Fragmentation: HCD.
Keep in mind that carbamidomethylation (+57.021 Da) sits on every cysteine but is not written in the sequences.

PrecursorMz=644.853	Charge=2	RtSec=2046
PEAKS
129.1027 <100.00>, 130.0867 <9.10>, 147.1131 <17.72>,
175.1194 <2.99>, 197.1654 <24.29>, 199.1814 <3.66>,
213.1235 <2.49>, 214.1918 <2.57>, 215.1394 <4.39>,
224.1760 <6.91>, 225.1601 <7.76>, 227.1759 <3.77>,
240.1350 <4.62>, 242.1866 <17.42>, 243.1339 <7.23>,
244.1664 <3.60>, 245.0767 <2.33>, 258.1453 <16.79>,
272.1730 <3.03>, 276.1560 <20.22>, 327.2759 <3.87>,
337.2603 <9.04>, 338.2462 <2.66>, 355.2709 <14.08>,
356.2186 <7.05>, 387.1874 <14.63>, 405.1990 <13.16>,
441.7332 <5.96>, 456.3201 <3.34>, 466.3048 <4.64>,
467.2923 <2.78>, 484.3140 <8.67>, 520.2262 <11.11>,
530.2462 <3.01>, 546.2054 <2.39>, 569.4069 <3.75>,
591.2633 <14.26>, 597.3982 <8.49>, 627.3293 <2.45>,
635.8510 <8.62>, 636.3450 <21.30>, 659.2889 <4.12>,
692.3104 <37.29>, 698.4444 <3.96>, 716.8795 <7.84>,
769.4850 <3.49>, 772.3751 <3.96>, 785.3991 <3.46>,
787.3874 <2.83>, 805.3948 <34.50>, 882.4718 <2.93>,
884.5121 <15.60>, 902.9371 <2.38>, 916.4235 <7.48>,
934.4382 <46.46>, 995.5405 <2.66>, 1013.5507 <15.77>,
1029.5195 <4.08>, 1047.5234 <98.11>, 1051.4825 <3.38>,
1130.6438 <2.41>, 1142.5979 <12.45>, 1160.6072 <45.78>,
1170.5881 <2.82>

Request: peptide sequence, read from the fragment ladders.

With a charge of 2+, the precursor at m/z 644.853 amounts to 1287.691 Da as a neutral molecule.

y series read C-terminus first; origin at water plus a proton (19.018):
y1 147.1131: +128.0953 = K
y2 276.1560: +129.0429 = E
y3 405.1990: +129.0430 = E
y4 520.2262: +115.0272 = D
y5 591.2633: +71.0371 = A
y6 692.3104: +101.0471 = T
y7 805.3948: +113.0844 = L/I
y8 934.4382: +129.0434 = E
y9 1047.5234: +113.0852 = L/I
y10 1160.6072: +113.0838 = L/I
Delta (MH+ - last y): 128.09 = K

b series, read from the N-terminus, beginning at a proton (1.007):
b2 242.1866: +241.1793 = a gap (could be K + L/I, in either order)
b3 355.2709: +113.0843 = L/I
b4 484.3140: +129.0431 = E
b5 597.3982: +113.0842 = L/I
b6 698.4444: +101.0462 = T
b7 769.4850: +71.0406 = A
b8 884.5121: +115.0271 = D
b9 1013.5507: +129.0386 = E
b10 1142.5979: +129.0472 = E
Remainder from the last b ion to MH+ minus water: 128.09 = K

With a calculated mass of 1287.692 Da, KLLELTADEEK is the matched peptide. The ladders do not distinguish L from I.

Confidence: very strong, 99%
Peak assignments: 147.1131 (y1), 276.1560 (y2), 405.1990 (y3), 520.2262 (y4), 591.2633 (y5), 692.3104 (y6), 805.3948 (y7), 934.4382 (y8), 1047.5234 (y9), 1160.6072 (y10), 242.1866 (b2), 355.2709 (b3), 484.3140 (b4), 597.3982 (b5), 698.4444 (b6), 769.4850 (b7), 884.5121 (b8), 1013.5507 (b9), 1142.5979 (b10), 129.1027 (y1-18), 130.0867 (y1-17), 258.1453 (y2-18), 387.1874 (y3-18), 787.3874 (y7-18), 916.4235 (y8-18), 1029.5195 (y9-18), 224.1760 (b2-18), 225.1601 (b2-17), 337.2603 (b3-18), 338.2462 (b3-17), 466.3048 (b4-18), 467.2923 (b4-17), 995.5405 (b9-18), 214.1918 (a2), 327.2759 (a3), 456.3201 (a4), 569.4069 (a5), 635.8510 (prec-18^2), 636.3450 (prec-17^2), 199.1814 (internal-LL-28), 215.1394 (internal-LT), 227.1759 (internal-LL), 243.1339 (internal-LE), 245.0767 (internal-DE), 356.2186 (internal-LLE)